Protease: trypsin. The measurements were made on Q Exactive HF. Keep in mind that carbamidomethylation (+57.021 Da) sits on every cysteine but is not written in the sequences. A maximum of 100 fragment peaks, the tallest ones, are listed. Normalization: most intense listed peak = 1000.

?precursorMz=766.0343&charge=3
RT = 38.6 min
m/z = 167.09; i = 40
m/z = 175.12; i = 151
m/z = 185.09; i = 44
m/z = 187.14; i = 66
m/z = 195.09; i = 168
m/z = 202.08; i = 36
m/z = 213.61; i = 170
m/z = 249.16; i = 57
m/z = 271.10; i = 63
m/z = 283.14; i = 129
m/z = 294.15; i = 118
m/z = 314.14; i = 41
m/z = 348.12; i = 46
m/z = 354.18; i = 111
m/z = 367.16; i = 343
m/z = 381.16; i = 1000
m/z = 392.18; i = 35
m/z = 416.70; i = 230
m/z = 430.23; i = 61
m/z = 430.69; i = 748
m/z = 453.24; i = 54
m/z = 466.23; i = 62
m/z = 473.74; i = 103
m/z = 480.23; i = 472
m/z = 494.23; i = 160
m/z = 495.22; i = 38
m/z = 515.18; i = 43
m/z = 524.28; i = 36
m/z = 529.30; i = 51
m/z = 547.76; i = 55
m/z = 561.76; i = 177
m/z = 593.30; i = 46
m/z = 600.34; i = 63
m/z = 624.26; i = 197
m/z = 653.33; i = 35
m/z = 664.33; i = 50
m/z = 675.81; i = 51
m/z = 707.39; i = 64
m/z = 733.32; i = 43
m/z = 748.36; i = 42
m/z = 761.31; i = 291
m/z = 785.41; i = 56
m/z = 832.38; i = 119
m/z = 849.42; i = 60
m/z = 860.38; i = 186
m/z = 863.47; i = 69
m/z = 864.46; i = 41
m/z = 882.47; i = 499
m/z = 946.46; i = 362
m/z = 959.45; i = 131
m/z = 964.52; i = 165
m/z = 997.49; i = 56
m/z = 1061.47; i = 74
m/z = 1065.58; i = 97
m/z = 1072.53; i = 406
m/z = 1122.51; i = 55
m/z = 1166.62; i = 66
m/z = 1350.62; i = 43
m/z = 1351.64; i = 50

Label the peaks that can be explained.
294.15 y2; 494.23 y4; 593.30 y5; 664.33 y6; 849.42 y8; 946.46 y9; 473.74 y9^2+; 195.09 b2; 624.26 b5; 761.31 b6; 381.16 b6^2+; 860.38 b7; 430.69 b7^2+; 959.45 b8; 480.23 b8^2+; 1122.51 b9; 561.76 b9^2+; 1350.62 b11; 675.81 b11^2+; 430.23 y4-CH4SO; 529.30 y5-CH4SO; 600.34 y6-CH4SO; 785.41 y8-CH4SO; 832.38 y8-NH3; 416.70 y8-NH3^2+; 882.47 y9-CH4SO; 997.49 y10-CH4SO; 314.14 b3-H2O; 167.09 a2; 733.32 a6; 283.14 int PGQ; 354.18 int PGQA; 392.18 int YID; 453.24 int PGQAV; 524.28 int PGQAVA

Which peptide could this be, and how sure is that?
HGHYEHVVYIDPGQAVAEM(+15.99)K
Estimated confidence: 99%
Close rivals: none

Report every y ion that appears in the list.
y2, y4, y5, y6, y8 and y9.